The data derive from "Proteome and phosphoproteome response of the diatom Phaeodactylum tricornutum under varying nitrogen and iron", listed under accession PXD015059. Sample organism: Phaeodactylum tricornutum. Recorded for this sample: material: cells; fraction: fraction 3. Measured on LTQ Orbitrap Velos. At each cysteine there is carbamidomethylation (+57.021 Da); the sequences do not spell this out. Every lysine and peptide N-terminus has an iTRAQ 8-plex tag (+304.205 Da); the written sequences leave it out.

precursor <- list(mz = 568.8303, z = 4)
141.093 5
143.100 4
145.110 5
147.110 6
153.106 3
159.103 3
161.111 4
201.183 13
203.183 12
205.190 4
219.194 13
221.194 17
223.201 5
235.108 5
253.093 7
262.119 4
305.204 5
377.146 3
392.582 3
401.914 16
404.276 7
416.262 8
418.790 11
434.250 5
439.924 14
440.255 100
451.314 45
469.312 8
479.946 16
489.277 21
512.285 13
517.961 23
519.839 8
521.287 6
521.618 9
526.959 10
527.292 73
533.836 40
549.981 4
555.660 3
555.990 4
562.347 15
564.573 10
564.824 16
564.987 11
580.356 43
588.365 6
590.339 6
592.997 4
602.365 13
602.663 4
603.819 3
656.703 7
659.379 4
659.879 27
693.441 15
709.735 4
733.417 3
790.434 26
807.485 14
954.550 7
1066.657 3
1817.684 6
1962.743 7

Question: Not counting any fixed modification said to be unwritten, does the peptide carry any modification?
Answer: Nope.

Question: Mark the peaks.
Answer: y1 +K at 451.31, y2 +E at 580.36, y3 +L at 693.44, y4 +N at 807.49, y5 +F at 954.55, y7^2 +HD at 603.82, b1 +V at 404.28, b2^2 +K at 418.79, b3^2 +T at 469.31, b4 +E at 1066.66, b4^2 at 533.84, b5^2 +H at 602.37, b5^3 at 401.91, b6^2 +D at 659.88, b6^3 at 440.26, b7^2 +F at 733.42, b7^3 at 489.28, b8^2 +N at 790.43, b8^3 at 527.29, b9^3 +L at 564.99, y2-H2O at 562.35, parent-NH3^4 at 564.57, int. HD at 253.09, int. FN at 262.12, int. DFN at 377.15, parent-NH3^4 13C at 564.82

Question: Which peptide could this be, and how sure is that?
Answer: VKTEHDFNLEK
Posterior probability: 0.99